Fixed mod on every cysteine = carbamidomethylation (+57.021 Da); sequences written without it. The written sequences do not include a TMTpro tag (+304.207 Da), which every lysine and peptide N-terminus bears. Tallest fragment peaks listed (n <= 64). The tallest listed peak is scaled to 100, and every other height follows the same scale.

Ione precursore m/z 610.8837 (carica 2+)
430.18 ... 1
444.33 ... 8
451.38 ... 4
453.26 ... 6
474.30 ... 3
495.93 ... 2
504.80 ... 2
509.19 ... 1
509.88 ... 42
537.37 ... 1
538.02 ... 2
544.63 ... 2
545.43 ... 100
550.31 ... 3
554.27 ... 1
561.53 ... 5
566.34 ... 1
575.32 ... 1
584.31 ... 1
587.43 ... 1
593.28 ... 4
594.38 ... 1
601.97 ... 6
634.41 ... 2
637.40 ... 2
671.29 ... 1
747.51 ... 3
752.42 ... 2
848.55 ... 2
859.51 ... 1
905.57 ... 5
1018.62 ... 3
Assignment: VMVLTGLAL
Chance of being right: 0.90
Chemical formula: C50[13C]7H102N10[15N]2O14S
Theoretical neutral mass: 1219.7535 Da
Mass error: -0.5 ppm
Share of listed intensity explained: 10%
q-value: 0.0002
From protein: Aldehyde dehydrogenase family protein (KY5_5834, A0A291QGX0)
Protein positions: 473-481
Observed mass: 1219.753 Da
Residues the ladder does not order: V1-L4, A8-L9
Fragment assignments: y5 at 474.30, b4 at 747.51, b5 at 848.55, b6 at 905.57, b7 at 1018.62, prec-H2O(2+) at 601.97

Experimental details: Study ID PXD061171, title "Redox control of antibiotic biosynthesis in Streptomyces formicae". Organism: Streptomyces formicae. The sample: material: whole-cell biomass; medium: SFM agar; time: 5 days growth. The digestion used trypsin. Instrument: Orbitrap Eclipse (fragmentation by CID). Fragment m/z values are accurate only to about 0.5.